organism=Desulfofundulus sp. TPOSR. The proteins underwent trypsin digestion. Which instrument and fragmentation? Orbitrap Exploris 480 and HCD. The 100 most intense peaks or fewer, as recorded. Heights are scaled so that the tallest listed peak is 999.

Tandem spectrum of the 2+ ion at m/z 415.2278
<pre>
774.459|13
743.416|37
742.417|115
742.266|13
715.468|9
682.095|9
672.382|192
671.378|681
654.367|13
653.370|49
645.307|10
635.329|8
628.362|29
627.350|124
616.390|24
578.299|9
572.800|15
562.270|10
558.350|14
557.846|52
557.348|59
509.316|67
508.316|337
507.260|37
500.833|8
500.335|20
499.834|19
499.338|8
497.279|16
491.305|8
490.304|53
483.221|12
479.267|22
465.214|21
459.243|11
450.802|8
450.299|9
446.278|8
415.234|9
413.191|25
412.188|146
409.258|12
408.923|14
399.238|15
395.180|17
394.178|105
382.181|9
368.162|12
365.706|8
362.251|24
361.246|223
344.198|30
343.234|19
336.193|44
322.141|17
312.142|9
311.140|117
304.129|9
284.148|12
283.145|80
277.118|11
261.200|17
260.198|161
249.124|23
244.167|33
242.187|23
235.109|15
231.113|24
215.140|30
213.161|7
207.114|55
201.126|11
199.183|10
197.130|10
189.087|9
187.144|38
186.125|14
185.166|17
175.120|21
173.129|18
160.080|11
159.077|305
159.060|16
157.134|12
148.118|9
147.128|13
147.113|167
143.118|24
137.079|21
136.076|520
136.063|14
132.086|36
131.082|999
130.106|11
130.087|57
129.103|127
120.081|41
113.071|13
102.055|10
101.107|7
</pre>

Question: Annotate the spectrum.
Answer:
- y1, 147.113
- y2, 260.198
- y3, 361.246
- y4, 508.316
- y5, 671.378
- y5(2+), 336.193
- y6, 742.417
- b2, 159.077
- b3, 322.141
- y1-H2O, 129.103
- y1-NH3, 130.087
- y2-H2O, 242.187
- y3-H2O, 343.234
- y4-H2O, 490.304
- y5-H2O, 653.370
- b3-H2O, 304.129
- a2, 131.082
- internal TL-CO, 187.144
- internal TL-H2O, 197.130
- internal AY-CO, 207.114
- internal TL, 215.140
- internal FT-H2O, 231.113
- internal AY, 235.109
- internal FT, 249.124
- internal YF-CO, 283.145
- internal YF, 311.140
- internal YFT-H2O, 394.178
- internal YFT, 412.188
- imm(K), 101.107
- imm(F), 120.081
- imm(Y), 136.076
- y1-H2O M+1, 130.106
- a2 M+1, 132.086
- imm(Y) M+1, 137.079
- y1 M+1, 148.118
- b2 M+1, 160.080
- y2 M+1, 261.200
- internal YF-CO M+1, 284.148
- internal YF M+1, 312.142
- y3 M+1, 362.251
- internal YFT-H2O M+1, 395.180
- internal YFT M+1, 413.191
- y4-H2O M+1, 491.305
- y4 M+1, 509.316
- y5 M+1, 672.382
- y6 M+1, 743.416

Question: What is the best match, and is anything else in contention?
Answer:
  SAYFTLK (99%)